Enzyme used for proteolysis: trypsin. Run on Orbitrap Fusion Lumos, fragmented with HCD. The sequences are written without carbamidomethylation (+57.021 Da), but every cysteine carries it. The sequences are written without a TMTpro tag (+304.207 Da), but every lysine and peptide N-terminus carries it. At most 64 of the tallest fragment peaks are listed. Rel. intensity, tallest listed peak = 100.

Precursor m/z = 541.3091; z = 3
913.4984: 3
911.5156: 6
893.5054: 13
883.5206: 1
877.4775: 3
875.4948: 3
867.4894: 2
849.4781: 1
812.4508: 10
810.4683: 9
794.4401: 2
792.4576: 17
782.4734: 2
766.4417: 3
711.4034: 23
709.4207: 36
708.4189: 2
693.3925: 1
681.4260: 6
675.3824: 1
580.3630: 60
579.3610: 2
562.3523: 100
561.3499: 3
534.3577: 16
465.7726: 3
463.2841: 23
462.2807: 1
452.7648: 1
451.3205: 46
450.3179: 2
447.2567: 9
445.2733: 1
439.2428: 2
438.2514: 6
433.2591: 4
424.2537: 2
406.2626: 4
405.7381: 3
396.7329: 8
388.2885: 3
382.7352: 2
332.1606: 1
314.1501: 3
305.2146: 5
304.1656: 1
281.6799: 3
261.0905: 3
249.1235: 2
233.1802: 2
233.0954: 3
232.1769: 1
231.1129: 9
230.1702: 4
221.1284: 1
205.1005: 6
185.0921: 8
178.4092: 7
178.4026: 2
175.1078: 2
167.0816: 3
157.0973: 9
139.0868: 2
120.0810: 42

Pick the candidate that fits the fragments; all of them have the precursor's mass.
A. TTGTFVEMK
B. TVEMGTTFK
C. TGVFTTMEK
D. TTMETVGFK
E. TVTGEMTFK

Chosen: C (TGVFTTMEK). The b and y ion matches total 7 for A, 2 for B, 11 for C, 2 for D and 3 for E.

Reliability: confident, 99%
Peak assignments: {"b3": 562.3523, "y2": 580.3630, "y1": 451.3205, "immonium F": 120.0810, "b4": 709.4207, "y3": 711.4034, "b2": 463.2841, "b5-H2O": 792.4576, "a3": 534.3577, "b6-H2O": 893.5054, "y4": 812.4508, "b5": 810.4683, "internal-FT-H2O": 231.1129, "internal-GV": 157.0973, "a4": 681.4260, "b6": 911.5156, "internal-TM-CO": 205.1005, "whole tag": 305.2146, "b1": 406.2626, "internal-TM": 233.0954, "y2-H2O(2+)": 281.6799, "internal-ME": 261.0905, "y5": 913.4984, "internal-FT": 249.1235, "y4-H2O": 794.4401, "a5": 782.4734, "a6": 883.5206, "internal-FT-CO": 221.1284, "b2-H2O": 445.2733, "y3-H2O": 693.3925, "internal-GVF": 304.1656}